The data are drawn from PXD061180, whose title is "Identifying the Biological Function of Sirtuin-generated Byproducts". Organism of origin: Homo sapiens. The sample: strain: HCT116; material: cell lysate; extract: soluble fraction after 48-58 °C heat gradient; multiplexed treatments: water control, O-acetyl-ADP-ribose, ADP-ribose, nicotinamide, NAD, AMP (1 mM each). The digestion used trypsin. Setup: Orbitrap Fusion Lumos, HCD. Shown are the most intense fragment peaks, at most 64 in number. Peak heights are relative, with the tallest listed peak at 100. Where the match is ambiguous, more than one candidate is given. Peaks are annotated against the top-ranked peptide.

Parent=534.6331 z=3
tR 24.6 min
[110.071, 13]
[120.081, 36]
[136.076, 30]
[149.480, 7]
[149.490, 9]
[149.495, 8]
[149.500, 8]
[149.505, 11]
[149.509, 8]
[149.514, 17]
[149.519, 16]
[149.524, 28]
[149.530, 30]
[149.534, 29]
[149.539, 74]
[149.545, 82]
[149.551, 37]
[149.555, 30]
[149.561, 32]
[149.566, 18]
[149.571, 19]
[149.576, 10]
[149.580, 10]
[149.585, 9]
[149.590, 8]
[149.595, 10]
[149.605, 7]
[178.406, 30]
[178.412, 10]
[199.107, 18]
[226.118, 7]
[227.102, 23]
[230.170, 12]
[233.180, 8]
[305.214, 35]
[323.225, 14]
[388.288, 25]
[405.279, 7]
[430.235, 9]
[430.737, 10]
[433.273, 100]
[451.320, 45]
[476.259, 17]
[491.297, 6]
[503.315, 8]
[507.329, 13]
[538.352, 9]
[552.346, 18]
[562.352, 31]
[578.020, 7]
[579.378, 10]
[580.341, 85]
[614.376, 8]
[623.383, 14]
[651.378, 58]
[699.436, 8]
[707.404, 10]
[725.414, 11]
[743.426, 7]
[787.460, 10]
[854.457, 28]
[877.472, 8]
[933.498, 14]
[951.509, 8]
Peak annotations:
y1 +K(tmtpro): 451.32
y2 +E(-h2o): 562.35
y3 +Y: 725.41
y4 +E: 854.46
y5 +P: 951.51
y5++: 476.26
b1 +(tmtpro)-Q: 433.27
b2 +F: 580.34
b3 +A: 651.38
b5 +PE: 877.47
y3-H2O: 707.40
y5-H2O: 933.50
a1: 405.28
a2: 552.35
a3: 623.38
F immonium: 120.08
Y immonium: 136.08
intact tag: 305.21
Likeliest peptide: (tmtpro)-QFAPEYE(-h2o)K(tmtpro), moderate, 80% / (tmtpro)-QFAPE(-h2o)YEK(tmtpro), very low, 10%
Organism: Homo sapiens | Neutral mass: 1600.877 Da